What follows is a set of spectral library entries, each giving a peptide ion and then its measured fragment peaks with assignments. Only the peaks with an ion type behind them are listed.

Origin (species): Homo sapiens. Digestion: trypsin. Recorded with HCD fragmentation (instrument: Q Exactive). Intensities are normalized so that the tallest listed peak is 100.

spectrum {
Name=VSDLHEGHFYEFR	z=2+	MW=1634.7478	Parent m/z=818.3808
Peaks
110.071 ... 37 = imm H
175.119 ... 18 = y1
249.098 ... 3 = internal HE-H2O
251.150 ... 9 = internal LH
267.108 ... 10 = internal HE
284.124 ... 15 = b3-H2O
302.134 ... 29 = b3
305.160 ... 3 = y2-NH3
322.187 ... 44 = y2
366.177 ... 4 = internal DLH
380.192 ... 6 = internal LHE
451.229 ... 9 = y3
453.210 ... 6 = internal SDLH
524.282 ... 27 = a5
542.744 ... 6 = y8^2
552.277 ... 23 = b5
593.265 ... 4 = b10^2
611.274 ... 55 = y9^2
614.291 ... 15 = y4
653.324 ... 7 = a6
658.812 ... 4 = y10-H2O^2
667.816 ... 31 = y10^2
681.317 ... 22 = b6
725.330 ... 13 = y11^2
738.338 ... 9 = b7
761.357 ... 24 = y5
768.845 ... 21 = y12^2
809.371 ... 21 = p-H2O^2
847.404 ... 6 = a8
875.401 ... 12 = b8
898.418 ... 24 = y6
955.440 ... 94 = y7
994.470 ... 4 = a9
1022.472 ... 8 = b9
1066.476 ... 8 = y8-H2O
1084.482 ... 100 = y8
1185.529 ... 6 = b10
1221.539 ... 45 = y9
1314.572 ... 11 = b11
1334.622 ... 3 = y10
1449.651 ... 3 = y11
}
ID confidence: 0.99

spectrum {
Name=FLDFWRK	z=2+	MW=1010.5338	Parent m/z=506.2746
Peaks
120.081 ... 100 = imm F
129.102 ... 5 = y1-H2O
130.086 ... 2 = y1-NH3
147.113 ... 3 = y1
159.092 ... 3 = imm W
201.123 ... 2 = internal LD-CO
229.119 ... 2 = internal LD
233.165 ... 57 = a2
261.160 ... 10 = b2
286.187 ... 1 = y2-NH3
303.214 ... 3 = y2
318.684 ... 5 = y4^2
376.190 ... 5 = b3
432.740 ... 8 = y6^2
489.293 ... 9 = y3
490.256 ... 2 = internal FWR
605.283 ... 4 = internal DFWR
619.335 ... 2 = y4-NH3
636.361 ... 31 = y4
733.377 ... 4 = y5-H2O
734.362 ... 6 = y5-NH3
751.387 ... 82 = y5
847.448 ... 1 = y6-NH3
864.471 ... 20 = y6
}
ID confidence: 0.99